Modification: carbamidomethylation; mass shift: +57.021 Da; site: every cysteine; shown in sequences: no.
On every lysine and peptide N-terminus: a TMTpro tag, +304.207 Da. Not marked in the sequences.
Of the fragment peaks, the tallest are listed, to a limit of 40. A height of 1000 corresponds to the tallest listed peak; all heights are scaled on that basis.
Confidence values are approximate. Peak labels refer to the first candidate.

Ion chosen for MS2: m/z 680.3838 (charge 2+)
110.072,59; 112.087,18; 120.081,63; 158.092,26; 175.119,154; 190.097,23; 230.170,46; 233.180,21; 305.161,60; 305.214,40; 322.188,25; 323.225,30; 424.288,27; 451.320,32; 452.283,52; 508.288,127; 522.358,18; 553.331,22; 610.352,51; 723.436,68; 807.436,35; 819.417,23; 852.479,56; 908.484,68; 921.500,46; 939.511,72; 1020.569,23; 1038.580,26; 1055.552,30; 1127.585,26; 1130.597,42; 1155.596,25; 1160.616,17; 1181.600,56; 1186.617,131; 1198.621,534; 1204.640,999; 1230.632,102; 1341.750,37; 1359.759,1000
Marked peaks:
175.12	y1+ +R
322.19	y2+ +F
508.29	y4+ +SV
807.44	y7+ +GLE
908.48	y8+ +T
452.28	b1+ +F
553.33	b2+ +T
610.35	b3+ +G
723.44	b4+ +L
852.48	b5+ +E
939.51	b6+ +S
1038.58	b7+ +V
158.09	y1-NH3+
305.16	y2-NH3+
921.50	b6-H2O+
1020.57	b7-H2O+
424.29	a1+
1359.76	precursor+
112.09	imm R-NH3
120.08	imm F
305.21	cleaved tag
Peptide matches: {"FTGLESVFR": "99%"}
Modifications: only the fixed ones | Calculated monoisotopic mass: 1358.7519 Da | Share of listed intensity explained: 48% | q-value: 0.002 | Source protein: 15-oxoprostaglandin 13-reductase (ZADH2, A0A9F2NB00) | Species: Python bivittatus | Measured neutral mass: 1358.753 Da

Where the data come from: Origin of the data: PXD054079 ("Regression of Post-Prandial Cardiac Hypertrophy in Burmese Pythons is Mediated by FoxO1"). Species of origin: Python bivittatus. Sample conditions: material: heart ventricle tissue; mixed: pooled feeding timepoints (TMT multiplex). The peptides result from digestion with trypsin. Acquisition instrument: Q Exactive HF-X. Fragment m/z values are singly charged equivalents where a charge could be assigned, and as recorded otherwise.